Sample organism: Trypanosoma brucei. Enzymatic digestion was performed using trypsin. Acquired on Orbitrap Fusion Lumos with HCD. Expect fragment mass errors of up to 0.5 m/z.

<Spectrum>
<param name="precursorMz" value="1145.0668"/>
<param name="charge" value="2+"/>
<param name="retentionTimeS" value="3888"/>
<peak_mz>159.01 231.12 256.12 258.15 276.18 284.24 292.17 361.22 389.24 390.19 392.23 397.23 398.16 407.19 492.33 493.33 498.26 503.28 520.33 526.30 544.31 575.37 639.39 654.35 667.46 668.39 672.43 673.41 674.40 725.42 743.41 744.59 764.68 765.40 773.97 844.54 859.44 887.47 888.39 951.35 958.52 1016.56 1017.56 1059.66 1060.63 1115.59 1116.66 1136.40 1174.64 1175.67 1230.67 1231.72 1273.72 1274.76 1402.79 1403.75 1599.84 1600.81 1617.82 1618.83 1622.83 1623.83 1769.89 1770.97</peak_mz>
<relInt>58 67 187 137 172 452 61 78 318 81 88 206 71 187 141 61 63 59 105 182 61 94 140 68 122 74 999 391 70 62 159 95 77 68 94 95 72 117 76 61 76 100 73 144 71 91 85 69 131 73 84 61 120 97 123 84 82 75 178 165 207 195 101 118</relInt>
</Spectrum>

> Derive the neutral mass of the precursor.
2288.119 Da, the result of (m/z minus 1.00728) times 2.

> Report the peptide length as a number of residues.
Residues: 19.

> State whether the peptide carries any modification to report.
No modifications to list.

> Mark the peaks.
y2 +EK 276.18
y4 +WI 575.37
y5 +P 672.43
y6 +A 743.41
y7 +T 844.54
y8 +N 958.52
y9 +T 1059.66
y10 +D 1174.64
y11 +V 1273.72
y12 +E 1402.79
y14 +GY 1622.83
y15 +F 1769.89
b2 +KY 292.17
b3 +D 407.19
b4 +L 520.33
b5 +F 667.46
b7 +GY 887.47
b8 +E 1016.56
b9 +V 1115.59
b10 +D 1230.67
b13^2+ +TNT 773.97
b14 +A 1617.82
y2-18 258.15
y5-18 654.35
y6-18 725.42
b4-17 503.28
b14-18 1599.84
a4 492.33
a5 639.39
a7 859.44
y3 or b3-18 389.24
Imm-W 159.01
y5 M+1 673.41
y6 M+1 744.59
b7 M+1 888.39
b8 M+1 1017.56
y9 M+1 1060.63
y10 M+1 1175.67
b10 M+1 1231.72
y11 M+1 1274.76
y12 M+1 1403.75
b14 M+1 1618.83
y14 M+1 1623.83
y15 M+1 1770.97

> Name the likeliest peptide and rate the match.
KYDLFGYEVDTNTAPWIEK (prob. 0.99)

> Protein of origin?
ATP synthase subunit p18, mitochondrial (Tb427.05.1710, P0DPG4), residues 26 to 44.

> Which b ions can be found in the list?
b2, b3, b4, b5, b7, b8, b9, b10, b13 and b14.